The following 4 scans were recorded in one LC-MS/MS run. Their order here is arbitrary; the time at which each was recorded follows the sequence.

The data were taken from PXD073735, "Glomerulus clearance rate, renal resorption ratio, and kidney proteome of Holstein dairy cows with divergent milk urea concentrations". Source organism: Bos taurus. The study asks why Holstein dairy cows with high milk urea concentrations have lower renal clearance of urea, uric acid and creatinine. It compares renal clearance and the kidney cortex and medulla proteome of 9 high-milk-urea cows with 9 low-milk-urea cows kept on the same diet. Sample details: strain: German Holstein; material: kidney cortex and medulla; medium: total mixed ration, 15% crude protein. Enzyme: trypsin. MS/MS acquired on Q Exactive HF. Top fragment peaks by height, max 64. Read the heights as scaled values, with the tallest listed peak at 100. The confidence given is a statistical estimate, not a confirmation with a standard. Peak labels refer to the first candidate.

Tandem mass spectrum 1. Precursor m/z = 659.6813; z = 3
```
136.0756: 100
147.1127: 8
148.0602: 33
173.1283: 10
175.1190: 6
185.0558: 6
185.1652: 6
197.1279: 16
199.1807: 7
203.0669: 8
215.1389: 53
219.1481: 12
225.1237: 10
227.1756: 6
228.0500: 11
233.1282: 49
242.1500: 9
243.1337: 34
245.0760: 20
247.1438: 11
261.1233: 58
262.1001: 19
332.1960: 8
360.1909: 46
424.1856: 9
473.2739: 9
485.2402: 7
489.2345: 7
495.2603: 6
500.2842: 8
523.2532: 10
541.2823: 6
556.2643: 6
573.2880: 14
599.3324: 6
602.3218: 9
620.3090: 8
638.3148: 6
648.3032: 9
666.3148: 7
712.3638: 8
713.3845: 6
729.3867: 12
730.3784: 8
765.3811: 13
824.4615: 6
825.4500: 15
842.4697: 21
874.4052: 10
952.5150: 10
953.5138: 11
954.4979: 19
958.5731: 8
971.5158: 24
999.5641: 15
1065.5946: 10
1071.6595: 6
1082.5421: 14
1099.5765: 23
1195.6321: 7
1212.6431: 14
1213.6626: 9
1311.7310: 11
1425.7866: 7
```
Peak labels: {"148.0602": "y1", "262.1001": "y2", "573.2880": "y5", "729.3867": "y6", "842.4697": "y7", "971.5158": "y8", "1099.5765": "y9", "1212.6431": "y10", "1311.7310": "y11", "243.1337": "b2", "666.3148": "b5", "765.3811": "b6", "245.0760": "y2-NH3", "556.2643": "y5-NH3", "712.3638": "y6-NH3", "824.4615": "y7-H2O", "825.4500": "y7-NH3", "953.5138": "y8-H2O", "954.4979": "y8-NH3", "1082.5421": "y9-NH3", "541.2823": "y9-H2O 2+", "1195.6321": "y10-NH3", "225.1237": "b2-H2O", "485.2402": "b4-H2O", "648.3032": "b5-H2O", "215.1389": "a2", "638.3148": "a5", "233.1282": "int. YP-CO", "242.1500": "int. IQ", "261.1233": "int. YP", "360.1909": "int. PYV", "424.1856": "int. YPY", "473.2739": "int. PYVI", "523.2532": "int. YPYV", "730.3784": "int. PYVIQE", "136.0756": "Imm-Y"}
Shortlist: {"EIYPYVIQELRPTLNE": "99%"}
Recorded at 84.3 min

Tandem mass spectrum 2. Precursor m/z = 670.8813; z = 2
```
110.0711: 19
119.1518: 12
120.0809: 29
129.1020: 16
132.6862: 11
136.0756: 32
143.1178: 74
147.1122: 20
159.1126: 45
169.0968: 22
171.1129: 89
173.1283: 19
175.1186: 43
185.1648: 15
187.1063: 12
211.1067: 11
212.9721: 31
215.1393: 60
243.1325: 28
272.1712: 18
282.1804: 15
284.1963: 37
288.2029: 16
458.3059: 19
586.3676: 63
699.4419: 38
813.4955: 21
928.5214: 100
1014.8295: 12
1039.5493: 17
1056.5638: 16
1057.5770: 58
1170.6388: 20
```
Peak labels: {"175.1186": "y1", "288.2029": "y2", "458.3059": "y4", "586.3676": "y6", "813.4955": "y8", "928.5214": "y9", "1170.6388": "y11", "171.1129": "b2", "284.1963": "b3", "1039.5493": "y10-H2O", "143.1178": "a2", "215.1393": "int. LE-CO", "243.1325": "int. LE"}
Shortlist: {"AVLEN[Deamidated]NLGAAVLR": "95%"}
Recorded at 65.7 min

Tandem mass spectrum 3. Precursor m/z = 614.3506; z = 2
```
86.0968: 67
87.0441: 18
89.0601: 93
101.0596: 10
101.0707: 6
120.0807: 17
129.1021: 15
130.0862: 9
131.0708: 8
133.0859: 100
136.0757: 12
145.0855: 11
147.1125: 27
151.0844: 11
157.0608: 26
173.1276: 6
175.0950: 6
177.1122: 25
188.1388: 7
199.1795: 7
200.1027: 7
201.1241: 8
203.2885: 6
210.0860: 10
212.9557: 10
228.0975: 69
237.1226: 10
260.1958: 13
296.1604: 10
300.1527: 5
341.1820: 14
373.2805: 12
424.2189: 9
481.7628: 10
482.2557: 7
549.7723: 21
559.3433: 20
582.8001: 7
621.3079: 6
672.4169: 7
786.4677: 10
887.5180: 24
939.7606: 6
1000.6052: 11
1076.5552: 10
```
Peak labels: {"147.1125": "y1", "260.1958": "y2", "373.2805": "y3", "559.3433": "y5", "786.4677": "y7", "887.5180": "y8", "1000.6052": "y9", "157.0608": "b1", "228.0975": "b2", "341.1820": "b3", "129.1021": "y1-H2O", "130.0862": "y1-NH3", "210.0860": "b2-H2O", "424.2189": "b4-H2O", "200.1027": "a2", "300.1527": "int. IGE", "86.0968": "Imm-L/I", "101.0707": "Imm-Q"}
Shortlist: {"[Formyl]-QALTNIGEILK": "90%"}
Recorded at 81.2 min

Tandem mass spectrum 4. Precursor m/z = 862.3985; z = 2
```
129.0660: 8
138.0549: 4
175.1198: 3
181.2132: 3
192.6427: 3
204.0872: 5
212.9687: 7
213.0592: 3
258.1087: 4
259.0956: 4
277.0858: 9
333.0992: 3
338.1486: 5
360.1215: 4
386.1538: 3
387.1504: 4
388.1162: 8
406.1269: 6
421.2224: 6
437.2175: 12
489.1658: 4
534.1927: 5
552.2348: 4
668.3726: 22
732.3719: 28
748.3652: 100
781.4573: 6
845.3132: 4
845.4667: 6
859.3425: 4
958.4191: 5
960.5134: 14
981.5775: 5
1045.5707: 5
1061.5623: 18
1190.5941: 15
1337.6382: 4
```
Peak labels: {"175.1198": "y1", "338.1486": "y2", "437.2175": "y3", "552.2348": "y4", "748.3652": "y6", "960.5134": "y8", "1061.5623": "y9", "1190.5941": "y10", "1337.6382": "y11", "129.0660": "b2", "258.1087": "b3", "387.1504": "b4", "534.1927": "b5", "958.4191": "b9-H2O", "277.0858": "int. EM[Oxidation]", "388.1162": "int. EEM[Oxidation]-H2O", "406.1269": "int. EEM[Oxidation]"}
Shortlist: {"GAEEM[Oxidation]ETVIPVDVM[Dioxidation]R": "90%"}
Recorded at 59.6 min